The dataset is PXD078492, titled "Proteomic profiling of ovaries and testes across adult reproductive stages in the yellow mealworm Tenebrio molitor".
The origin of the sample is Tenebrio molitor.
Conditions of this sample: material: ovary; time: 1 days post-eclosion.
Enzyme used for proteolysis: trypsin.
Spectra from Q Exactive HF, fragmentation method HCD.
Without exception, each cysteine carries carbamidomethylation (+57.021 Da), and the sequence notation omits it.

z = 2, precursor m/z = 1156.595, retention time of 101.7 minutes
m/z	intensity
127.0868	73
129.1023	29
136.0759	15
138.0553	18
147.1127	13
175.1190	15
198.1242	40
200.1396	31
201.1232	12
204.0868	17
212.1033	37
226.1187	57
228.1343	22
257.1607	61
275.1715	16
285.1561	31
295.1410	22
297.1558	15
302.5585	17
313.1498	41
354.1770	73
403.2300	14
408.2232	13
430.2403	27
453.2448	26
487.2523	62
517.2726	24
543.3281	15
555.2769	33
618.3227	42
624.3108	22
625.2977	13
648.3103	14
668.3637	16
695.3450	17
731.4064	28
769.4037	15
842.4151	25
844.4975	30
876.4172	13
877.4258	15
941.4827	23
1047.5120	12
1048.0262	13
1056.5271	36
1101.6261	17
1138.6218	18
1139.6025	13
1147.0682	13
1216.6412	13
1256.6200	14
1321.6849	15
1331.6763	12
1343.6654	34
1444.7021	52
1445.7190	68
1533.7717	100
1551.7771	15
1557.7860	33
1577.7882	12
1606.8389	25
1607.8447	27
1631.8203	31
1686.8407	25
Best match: VTPNTLEITSTVDVFAHPDQK
Confidence: 0.99
Monoisotopic mass: 2311.1696 Da; Matched intensity: 34%; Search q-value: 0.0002; Protein's organism: Tenebrio molitor; Neutral mass: 2311.175 Da
Labelled peaks: 147.1127 -> y1, 275.1715 -> y2, 487.2523 -> y4, 624.3108 -> y5, 695.3450 -> y6, 842.4151 -> y7, 941.4827 -> y8, 1256.6200 -> y11, 1343.6654 -> y12, 1444.7021 -> y13, 1557.7860 -> y14, 1686.8407 -> y15, 201.1232 -> b2, 129.1023 -> y1-H2O, 257.1607 -> y2-H2O, 1047.5120 -> y19-H2O^2, 1048.0262 -> y19-NH3^2, 1139.6025 -> b11-H2O, 295.1410 -> int. TPN-H2O, 313.1498 -> int. TPN, 555.2769 -> int. PNTLE, 668.3637 -> int. PNTLEI